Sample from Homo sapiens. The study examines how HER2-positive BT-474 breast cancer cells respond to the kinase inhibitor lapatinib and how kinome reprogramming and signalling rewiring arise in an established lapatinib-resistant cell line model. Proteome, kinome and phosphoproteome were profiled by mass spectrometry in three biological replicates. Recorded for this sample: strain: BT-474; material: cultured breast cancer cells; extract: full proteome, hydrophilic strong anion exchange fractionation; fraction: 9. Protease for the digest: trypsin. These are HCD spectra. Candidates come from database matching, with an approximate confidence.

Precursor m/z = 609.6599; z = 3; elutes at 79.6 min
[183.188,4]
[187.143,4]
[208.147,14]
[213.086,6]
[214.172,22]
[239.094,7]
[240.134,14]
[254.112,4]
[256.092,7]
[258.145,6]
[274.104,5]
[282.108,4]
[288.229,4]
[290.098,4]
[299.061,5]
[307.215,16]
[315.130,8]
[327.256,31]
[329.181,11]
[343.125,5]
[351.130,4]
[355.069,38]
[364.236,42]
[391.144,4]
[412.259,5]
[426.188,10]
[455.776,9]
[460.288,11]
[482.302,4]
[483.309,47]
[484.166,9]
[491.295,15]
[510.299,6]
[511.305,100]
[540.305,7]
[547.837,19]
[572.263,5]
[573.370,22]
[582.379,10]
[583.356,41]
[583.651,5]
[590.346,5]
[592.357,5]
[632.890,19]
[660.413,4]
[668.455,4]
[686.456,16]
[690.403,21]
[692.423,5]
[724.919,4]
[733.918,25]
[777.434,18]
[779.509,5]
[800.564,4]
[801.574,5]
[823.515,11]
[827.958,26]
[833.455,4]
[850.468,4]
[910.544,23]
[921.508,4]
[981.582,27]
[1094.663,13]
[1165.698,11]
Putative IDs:
* (+43.01)-ETSSDVALASHILTALR, 99%
Elemental formula: C77H131N23O28 | Theoretical neutral mass: 1825.9534 Da | Precursor error: +2.4 ppm | Cleavages seen: 13 of 16 | Taxon: Homo sapiens | Order not shown by the fragments: T14-R17
Annotation: {"internal-HIL": 364.236, "y11++": 583.356, "y9": 981.582, "y16++": 827.958, "y14++": 733.918, "y8": 910.544, "y5": 573.370, "y13++": 690.403, "y12++": 632.890, "y10++": 547.837, "y15++": 777.434, "y6": 686.456, "y9++": 491.295, "y10": 1094.663, "y7": 823.515, "y11": 1165.698, "y4": 460.288, "y8++": 455.776, "b2-H2O": 256.092, "y7++": 412.259, "b2": 274.104, "b3-H2O": 343.125, "y14-H2O++": 724.919, "internal-TSSD": 391.144, "internal-SSD": 290.098}